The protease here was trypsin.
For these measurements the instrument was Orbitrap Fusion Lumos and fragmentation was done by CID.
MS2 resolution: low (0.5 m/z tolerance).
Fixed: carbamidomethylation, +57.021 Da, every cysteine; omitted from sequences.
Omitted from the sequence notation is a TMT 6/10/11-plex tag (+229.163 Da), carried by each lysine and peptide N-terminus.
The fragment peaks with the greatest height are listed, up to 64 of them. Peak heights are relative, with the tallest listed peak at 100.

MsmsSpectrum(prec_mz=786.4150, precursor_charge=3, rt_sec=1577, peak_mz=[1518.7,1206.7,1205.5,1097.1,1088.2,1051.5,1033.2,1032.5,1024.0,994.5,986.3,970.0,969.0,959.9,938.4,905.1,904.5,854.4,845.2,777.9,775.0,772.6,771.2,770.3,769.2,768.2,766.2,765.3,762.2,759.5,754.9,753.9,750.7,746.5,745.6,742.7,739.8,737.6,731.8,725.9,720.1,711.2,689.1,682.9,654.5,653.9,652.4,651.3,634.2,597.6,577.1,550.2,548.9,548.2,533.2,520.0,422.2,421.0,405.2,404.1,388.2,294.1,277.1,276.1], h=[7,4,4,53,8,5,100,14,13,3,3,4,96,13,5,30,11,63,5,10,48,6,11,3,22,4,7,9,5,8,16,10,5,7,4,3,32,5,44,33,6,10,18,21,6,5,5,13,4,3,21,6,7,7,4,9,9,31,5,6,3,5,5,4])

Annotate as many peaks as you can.
276.1 -> y2-H2O, 277.1 -> y2-NH3, 294.1 -> y2, 404.1 -> y3-H2O, 421.0 -> b4²⁺, 520.0 -> b6²⁺, 533.2 -> y4-NH3, 550.2 -> y4, 577.1 -> b8²⁺, 634.2 -> y5-NH3, 651.3 -> y5, 652.4 -> y5 M+1, 653.9 -> b10²⁺, 711.2 -> b12²⁺, 739.8 -> b13²⁺, 762.2 -> y6-NH3, 854.4 -> b15²⁺, 904.5 -> b16²⁺, 959.9 -> b17-H2O²⁺ or b17-NH3²⁺, 969.0 -> b17²⁺, 994.5 -> y9, 1024.0 -> b18-H2O²⁺ or b18-NH3²⁺, 1032.5 -> b18²⁺, 1051.5 -> y10, 1097.1 -> b19²⁺, 1205.5 -> y12

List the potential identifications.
{"GPVKPTGGPGGGGTQTQQQM[Oxidation]": "secure, 99%"}

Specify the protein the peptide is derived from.
Probable ATP-dependent RNA helicase DDX6 (DDX6, P26196), residues 23 to 42.

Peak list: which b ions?
b4, b6, b8, b10, b12, b13, b15, b16, b17, b18 and b19.

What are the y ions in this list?
y2, y4, y5, y9, y10 and y12.

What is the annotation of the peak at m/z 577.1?
That's b8²⁺ at m/z 577.1, in other words the first 8 residues (GPVKPTGG), charge 2+.